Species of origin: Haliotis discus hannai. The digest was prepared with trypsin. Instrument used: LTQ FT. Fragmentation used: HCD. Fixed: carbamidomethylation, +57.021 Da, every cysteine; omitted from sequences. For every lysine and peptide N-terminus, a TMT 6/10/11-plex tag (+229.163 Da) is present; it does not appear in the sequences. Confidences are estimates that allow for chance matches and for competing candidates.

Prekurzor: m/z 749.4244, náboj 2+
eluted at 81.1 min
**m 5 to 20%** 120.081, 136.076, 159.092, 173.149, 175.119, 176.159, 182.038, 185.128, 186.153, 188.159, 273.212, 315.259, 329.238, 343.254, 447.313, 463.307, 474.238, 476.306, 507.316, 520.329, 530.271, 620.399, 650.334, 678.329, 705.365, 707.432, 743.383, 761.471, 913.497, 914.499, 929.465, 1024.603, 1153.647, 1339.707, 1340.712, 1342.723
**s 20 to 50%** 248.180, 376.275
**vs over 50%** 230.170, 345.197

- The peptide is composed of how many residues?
  A total of 9 residues.

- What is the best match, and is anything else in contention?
  DVDTAFLMK
Estimated probability: 98%

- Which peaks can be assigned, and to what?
  120.081 Imm-F
230.170 cleaved tag
345.197 b1
376.275 y1
507.316 y2
620.399 y3
1153.647 y8

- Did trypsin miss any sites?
  Missed sites: 0.

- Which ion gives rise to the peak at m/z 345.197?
  Peak m/z 345.197 -> b1: the first residue (D), charge 1+.

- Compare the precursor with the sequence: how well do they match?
  Error in ppm: +1.9 (calculated m/z 749.4230).